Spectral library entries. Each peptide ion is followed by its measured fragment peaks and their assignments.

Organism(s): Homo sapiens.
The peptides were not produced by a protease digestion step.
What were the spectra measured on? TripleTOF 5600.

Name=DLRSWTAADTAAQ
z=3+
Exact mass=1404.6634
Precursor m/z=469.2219
m/z 147.07, Int. 519 = y1+
m/z 181.06, Int. 198
m/z 199.07, Int. 249
m/z 201.12, Int. 148
m/z 218.11, Int. 250 = y2+
m/z 227.06, Int. 168
m/z 259.12, Int. 291
m/z 270.11, Int. 260
m/z 367.16, Int. 357
m/z 430.19, Int. 164
m/z 464.72, Int. 324
m/z 481.90, Int. 999
m/z 482.23, Int. 158
m/z 514.93, Int. 241
m/z 543.94, Int. 533
m/z 550.26, Int. 137 = b10-H2O++
m/z 559.28, Int. 147
m/z 575.23, Int. 182
m/z 582.28, Int. 164
m/z 585.79, Int. 165
m/z 630.30, Int. 215 = b12++
m/z 630.33, Int. 189
m/z 630.34, Int. 150 = a5+
m/z 658.33, Int. 176 = b5+
m/z 741.37, Int. 196 = b6-H2O+
m/z 759.37, Int. 191
m/z 759.38, Int. 239 = b6+
m/z 830.39, Int. 174
m/z 830.41, Int. 131
m/z 830.41, Int. 183 = b7+
m/z 830.43, Int. 174
m/z 901.45, Int. 134 = b8+
m/z 966.56, Int. 182
m/z 1099.50, Int. 329 = b10-H2O+
m/z 1151.52, Int. 226
m/z 1151.55, Int. 188
m/z 1426.71, Int. 140
m/z 1443.77, Int. 595
m/z 1542.84, Int. 191
m/z 1629.76, Int. 242
Estimated confidence: high

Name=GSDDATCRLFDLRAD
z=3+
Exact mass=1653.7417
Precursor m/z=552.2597
m/z 117.06, Int. 199 = a2+
m/z 120.08, Int. 265 = imm. F
m/z 201.12, Int. 119
m/z 242.07, Int. 123 = b3-H2O+
m/z 253.16, Int. 139
m/z 392.22, Int. 176
m/z 428.14, Int. 134 = b5-H2O+
m/z 474.26, Int. 999 = y4+
m/z 546.24, Int. 120
m/z 546.25, Int. 226 = precursor-H2O+++
m/z 554.79, Int. 120 = y9++
m/z 589.29, Int. 194 = y5+
m/z 589.31, Int. 165
m/z 605.30, Int. 357 = y10++
m/z 640.82, Int. 347 = y11++
m/z 640.83, Int. 380
m/z 698.37, Int. 143
m/z 711.43, Int. 165
m/z 711.45, Int. 151
m/z 736.35, Int. 146
m/z 736.36, Int. 180 = y6+
m/z 755.84, Int. 455
m/z 755.85, Int. 555 = y13++
m/z 755.87, Int. 402
m/z 807.38, Int. 232
m/z 807.40, Int. 135
m/z 849.46, Int. 180 = y7+
m/z 922.43, Int. 157
m/z 1037.44, Int. 143
m/z 1037.46, Int. 135
m/z 1209.61, Int. 353 = y10+
m/z 1209.64, Int. 241
m/z 1280.70, Int. 175
m/z 1395.66, Int. 527
m/z 1395.68, Int. 326 = y12+
m/z 1395.70, Int. 432
m/z 1510.65, Int. 284 = y13+
m/z 1510.76, Int. 375
m/z 1654.88, Int. 284
m/z 1654.92, Int. 129
Estimated confidence: high

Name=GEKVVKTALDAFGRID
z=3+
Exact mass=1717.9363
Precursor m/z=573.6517
m/z 120.08, Int. 127 = imm. F
m/z 129.10, Int. 733
m/z 344.17, Int. 157
m/z 396.23, Int. 190 = b4-H2O+
m/z 414.23, Int. 481 = b4+
m/z 414.25, Int. 233
m/z 414.27, Int. 216 = int(KTAL)
m/z 432.24, Int. 149 = int(AFGR)
m/z 455.33, Int. 131
m/z 460.25, Int. 900 = y4+
m/z 513.30, Int. 280 = b5+
m/z 529.31, Int. 133
m/z 607.32, Int. 999 = y5+
m/z 678.34, Int. 421
m/z 678.36, Int. 998 = y6+
m/z 678.38, Int. 333
m/z 678.39, Int. 232
m/z 678.40, Int. 158
m/z 702.90, Int. 166 = y13++
m/z 702.91, Int. 220
m/z 766.95, Int. 194 = y14++
m/z 793.35, Int. 217
m/z 793.37, Int. 965
m/z 793.39, Int. 674 = y7+
m/z 793.40, Int. 873
m/z 906.45, Int. 177
m/z 906.46, Int. 135 = y8+
m/z 906.48, Int. 330
m/z 977.48, Int. 174
m/z 977.52, Int. 398 = y9+
m/z 1078.53, Int. 188
m/z 1078.55, Int. 268 = y10+
m/z 1078.57, Int. 295
m/z 1078.59, Int. 304
m/z 1145.59, Int. 132
m/z 1145.64, Int. 127
m/z 1206.68, Int. 148 = y11+
m/z 1305.70, Int. 182 = y12+
m/z 1717.71, Int. 187
m/z 1719.08, Int. 480
Estimated confidence: high